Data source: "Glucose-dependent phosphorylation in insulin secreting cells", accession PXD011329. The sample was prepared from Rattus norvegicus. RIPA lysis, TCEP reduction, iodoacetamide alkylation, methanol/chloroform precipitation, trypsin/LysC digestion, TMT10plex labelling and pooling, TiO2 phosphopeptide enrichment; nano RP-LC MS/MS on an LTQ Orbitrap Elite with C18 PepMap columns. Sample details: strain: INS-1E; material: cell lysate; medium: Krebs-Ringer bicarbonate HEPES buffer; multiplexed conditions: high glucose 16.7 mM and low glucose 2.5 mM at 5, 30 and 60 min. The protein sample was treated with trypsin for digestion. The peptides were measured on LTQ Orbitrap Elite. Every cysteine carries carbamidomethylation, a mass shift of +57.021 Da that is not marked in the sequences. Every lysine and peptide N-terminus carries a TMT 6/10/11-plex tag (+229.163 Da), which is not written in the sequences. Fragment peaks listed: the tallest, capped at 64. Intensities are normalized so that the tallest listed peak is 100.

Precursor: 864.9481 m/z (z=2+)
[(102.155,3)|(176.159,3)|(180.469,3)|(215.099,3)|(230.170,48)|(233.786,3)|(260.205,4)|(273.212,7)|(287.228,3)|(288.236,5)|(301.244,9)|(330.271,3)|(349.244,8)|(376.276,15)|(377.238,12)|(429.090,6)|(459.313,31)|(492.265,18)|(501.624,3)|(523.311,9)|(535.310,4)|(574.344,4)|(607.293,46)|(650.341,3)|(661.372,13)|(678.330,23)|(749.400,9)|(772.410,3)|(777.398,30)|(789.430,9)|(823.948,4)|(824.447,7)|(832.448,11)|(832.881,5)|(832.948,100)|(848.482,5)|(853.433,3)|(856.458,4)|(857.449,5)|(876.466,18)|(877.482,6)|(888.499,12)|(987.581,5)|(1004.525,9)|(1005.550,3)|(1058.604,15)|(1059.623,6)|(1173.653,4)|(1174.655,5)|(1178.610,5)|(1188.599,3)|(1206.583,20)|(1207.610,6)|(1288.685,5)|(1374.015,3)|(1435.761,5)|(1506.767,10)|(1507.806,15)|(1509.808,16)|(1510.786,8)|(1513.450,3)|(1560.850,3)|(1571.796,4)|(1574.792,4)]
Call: FDDAVVQSDM[+15.9949]K (firm)
Modifications: oxidation on M10
Elemental formula: C69[13C]8H123N15[15N]2O25S
Calculated mass: 1727.8806 Da
Precursor error: +0.6 ppm
Cleavages seen: 9 of 10
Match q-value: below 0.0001
Neutral mass: 1727.882 Da
Assigned peaks:
* 832.948 = prec-CH4SO²⁺
* 230.170 = intact tag
* 607.293 = b_3
* 459.313 = y_2-CH4SO
* 777.398 = b_5
* 678.330 = b_4
* 1206.583 = b_9
* 876.466 = b_6
* 492.265 = b_2
* 1058.604 = y_8-CH4SO
* 376.276 = y_1
* 661.372 = y_4-CH4SO
* 377.238 = b_1
* 888.499 = y_6-CH4SO
* 749.400 = a_5
* 789.430 = y_5-CH4SO
* 523.311 = y_2
* 1004.525 = b_7
* 349.244 = a_1
* 574.344 = y_3-CH4SO
* 853.433 = y_5